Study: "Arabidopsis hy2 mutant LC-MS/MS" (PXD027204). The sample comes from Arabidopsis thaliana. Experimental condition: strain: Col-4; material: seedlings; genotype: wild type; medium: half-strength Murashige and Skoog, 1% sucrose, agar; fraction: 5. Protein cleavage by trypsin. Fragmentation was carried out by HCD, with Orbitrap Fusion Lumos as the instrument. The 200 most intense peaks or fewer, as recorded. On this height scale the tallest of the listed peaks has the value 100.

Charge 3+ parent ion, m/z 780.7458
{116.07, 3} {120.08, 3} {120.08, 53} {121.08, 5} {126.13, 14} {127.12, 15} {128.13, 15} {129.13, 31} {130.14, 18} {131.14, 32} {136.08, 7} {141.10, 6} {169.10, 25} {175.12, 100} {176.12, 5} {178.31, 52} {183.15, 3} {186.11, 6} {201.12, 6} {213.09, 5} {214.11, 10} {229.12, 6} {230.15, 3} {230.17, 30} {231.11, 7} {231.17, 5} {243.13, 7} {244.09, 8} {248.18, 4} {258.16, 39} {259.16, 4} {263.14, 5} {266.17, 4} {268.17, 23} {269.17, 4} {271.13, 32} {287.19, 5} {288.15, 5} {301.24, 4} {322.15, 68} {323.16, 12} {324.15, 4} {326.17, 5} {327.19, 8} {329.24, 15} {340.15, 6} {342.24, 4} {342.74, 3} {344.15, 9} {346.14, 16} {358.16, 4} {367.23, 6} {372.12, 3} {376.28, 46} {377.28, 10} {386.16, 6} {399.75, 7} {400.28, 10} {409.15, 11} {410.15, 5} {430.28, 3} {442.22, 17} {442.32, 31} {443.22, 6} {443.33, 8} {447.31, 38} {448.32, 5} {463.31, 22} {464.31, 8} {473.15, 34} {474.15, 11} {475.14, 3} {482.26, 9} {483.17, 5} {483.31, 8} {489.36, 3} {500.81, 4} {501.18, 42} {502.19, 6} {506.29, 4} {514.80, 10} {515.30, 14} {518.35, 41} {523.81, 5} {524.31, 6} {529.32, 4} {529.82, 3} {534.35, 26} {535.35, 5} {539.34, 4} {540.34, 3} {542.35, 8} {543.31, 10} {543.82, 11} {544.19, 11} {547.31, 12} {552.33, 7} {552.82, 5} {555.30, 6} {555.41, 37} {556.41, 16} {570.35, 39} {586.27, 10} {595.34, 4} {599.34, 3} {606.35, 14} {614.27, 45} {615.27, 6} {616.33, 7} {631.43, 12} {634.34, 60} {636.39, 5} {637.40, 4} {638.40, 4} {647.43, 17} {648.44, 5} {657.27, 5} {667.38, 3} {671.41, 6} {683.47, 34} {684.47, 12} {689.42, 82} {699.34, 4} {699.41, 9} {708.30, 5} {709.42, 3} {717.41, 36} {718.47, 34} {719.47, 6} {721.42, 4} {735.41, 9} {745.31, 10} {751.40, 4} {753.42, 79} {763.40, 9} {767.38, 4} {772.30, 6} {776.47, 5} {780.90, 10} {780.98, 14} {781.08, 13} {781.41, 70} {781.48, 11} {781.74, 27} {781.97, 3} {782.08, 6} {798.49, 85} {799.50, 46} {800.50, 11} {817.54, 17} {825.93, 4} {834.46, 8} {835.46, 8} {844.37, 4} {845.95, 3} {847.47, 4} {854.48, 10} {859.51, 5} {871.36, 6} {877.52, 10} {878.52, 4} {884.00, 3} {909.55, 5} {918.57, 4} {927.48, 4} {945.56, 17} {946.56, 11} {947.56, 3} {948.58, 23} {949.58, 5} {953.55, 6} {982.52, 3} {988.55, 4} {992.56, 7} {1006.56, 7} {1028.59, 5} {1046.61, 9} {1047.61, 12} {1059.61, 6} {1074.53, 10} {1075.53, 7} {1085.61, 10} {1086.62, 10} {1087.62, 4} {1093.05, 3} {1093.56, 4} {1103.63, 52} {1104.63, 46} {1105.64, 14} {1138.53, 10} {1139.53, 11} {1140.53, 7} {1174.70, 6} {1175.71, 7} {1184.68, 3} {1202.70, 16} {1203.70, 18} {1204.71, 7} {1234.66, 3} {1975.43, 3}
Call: (tmt)-VLLQDFTGVPAVVDLAC(triox)M(ox)R
ID confidence: fairly confident
Molecular formula: C99[13C]4H171N24[15N]O32S2
Matched intensity: 43%
Bond coverage: 16 of 18
Order taken from the database: P10-V12
Assigned peaks: 120.08 [Imm-F], 121.08 [Imm-F isotope], 126.13 [tag reporter], 127.12 [tag reporter], 128.13 [tag reporter], 129.13 [tag reporter], 130.14 [tag reporter], 131.14 [tag reporter], 175.12 [y1], 176.12 [y1 isotope], 230.17 [cleaved tag], 231.17 [cleaved tag isotope], 258.16 [y2-CH4SO], 259.16 [y2-CH4SO isotope], 268.17 [VPA internal], 269.17 [VPA internal isotope], 301.24 [a1], 322.15 [y2], 323.16 [y2 isotope], 329.24 [b1], 367.23 [VPAV internal], 409.15 [y3-CH4SO], 410.15 [y3-CH4SO isotope], 442.32 [b2], 443.33 [b2 isotope], 473.15 [y3], 474.15 [y3 isotope], 482.26 [PAVVD internal], 544.19 [y4], 555.41 [b3], 556.41 [b3 isotope], 595.34 [PAVVDL internal], 657.27 [y5], 683.47 [b4], 684.47 [b4 isotope], 708.30 [y6-CH4SO], 772.30 [y6], 798.49 [b5], 799.50 [b5 isotope], 800.50 [b5 2nd isotope], 871.36 [y7], 945.56 [b6], 946.56 [b6 isotope], 947.56 [b6 2nd isotope], 1028.59 [b7-H2O], 1046.61 [b7], 1047.61 [b7 isotope], 1074.53 [y10-CH4SO], 1075.53 [y10-CH4SO isotope], 1085.61 [b8-H2O], 1086.62 [b8-H2O isotope], 1087.62 [b8-H2O 2nd isotope], 1103.63 [b8], 1104.63 [b8 isotope], 1105.64 [b8 2nd isotope], 1138.53 [y10], 1139.53 [y10 isotope], 1140.53 [y10 2nd isotope], 1174.70 [a9], 1175.71 [a9 isotope], 1202.70 [b9], 1203.70 [b9 isotope], 1204.71 [b9 2nd isotope]